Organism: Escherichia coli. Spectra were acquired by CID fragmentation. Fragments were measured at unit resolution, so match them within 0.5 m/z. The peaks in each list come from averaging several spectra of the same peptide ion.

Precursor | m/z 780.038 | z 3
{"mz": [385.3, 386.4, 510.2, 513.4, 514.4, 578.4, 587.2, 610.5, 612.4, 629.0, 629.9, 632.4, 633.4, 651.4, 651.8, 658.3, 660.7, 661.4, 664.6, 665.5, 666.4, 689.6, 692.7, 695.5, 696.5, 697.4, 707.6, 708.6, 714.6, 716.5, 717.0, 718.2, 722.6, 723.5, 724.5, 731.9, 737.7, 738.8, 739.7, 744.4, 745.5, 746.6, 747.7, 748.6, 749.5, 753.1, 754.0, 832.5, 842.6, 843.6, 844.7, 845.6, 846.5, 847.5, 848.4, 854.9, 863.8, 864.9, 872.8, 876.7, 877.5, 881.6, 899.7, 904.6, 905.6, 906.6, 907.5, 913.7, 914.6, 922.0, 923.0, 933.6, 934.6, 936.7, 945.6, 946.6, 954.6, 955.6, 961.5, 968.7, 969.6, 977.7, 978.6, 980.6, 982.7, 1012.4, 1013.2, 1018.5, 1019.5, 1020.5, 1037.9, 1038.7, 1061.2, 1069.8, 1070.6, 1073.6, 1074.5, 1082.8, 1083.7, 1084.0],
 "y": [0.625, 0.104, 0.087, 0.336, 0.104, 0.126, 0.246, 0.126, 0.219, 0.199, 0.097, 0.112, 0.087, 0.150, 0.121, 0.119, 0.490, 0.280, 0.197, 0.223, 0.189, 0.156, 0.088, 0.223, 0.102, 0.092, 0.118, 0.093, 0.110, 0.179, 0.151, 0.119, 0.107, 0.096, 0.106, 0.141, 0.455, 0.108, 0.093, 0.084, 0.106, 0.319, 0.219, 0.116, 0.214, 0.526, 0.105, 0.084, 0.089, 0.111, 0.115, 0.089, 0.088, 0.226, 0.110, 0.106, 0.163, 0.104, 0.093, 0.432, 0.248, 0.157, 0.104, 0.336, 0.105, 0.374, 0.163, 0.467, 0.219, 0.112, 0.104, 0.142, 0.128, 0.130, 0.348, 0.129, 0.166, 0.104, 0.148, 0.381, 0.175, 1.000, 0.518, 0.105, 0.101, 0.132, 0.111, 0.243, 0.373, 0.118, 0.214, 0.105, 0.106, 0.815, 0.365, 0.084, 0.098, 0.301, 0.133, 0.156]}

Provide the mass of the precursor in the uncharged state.
By the relation M = (m/z − 1.00728) × 3, M is 2337.092 Da.

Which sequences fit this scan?
TVDDRPYGGGPGM[+15.9949]LM[+15.9949]M[+15.9949]VQPLR, 99%

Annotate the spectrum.
y3 at 385.3, y3 isotope at 386.4, y4 at 513.4, y4 isotope at 514.4, b5 or b12 2+ at 587.2, y5 or y10 2+ at 612.4, b13 2+ or y11 2+ at 660.7, y12 2+ at 689.6, b14 2+ at 717.0, y14 2+ or y20 3+ at 746.6, b7 at 847.5, b7 isotope at 848.4, y16 2+ at 876.7, b8 or b17-H2O 2+ at 904.6, y7 at 906.6, y7 isotope at 907.5, b17 2+ at 913.7, y17 2+ at 954.6, b9 at 961.5, b18 2+ at 977.7, b10 at 1018.5, y8 at 1019.5, y8 isotope at 1020.5, y19 2+ at 1069.8, b20 2+ at 1082.8

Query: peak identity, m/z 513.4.
m/z 513.4 is identified as y4, representing the last 4 residues (QPLR), charge 1+.

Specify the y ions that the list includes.
y3, y4, y7, y8, y12, y16, y17 and y19.

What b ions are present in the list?
b7, b9, b10, b14, b17, b18 and b20.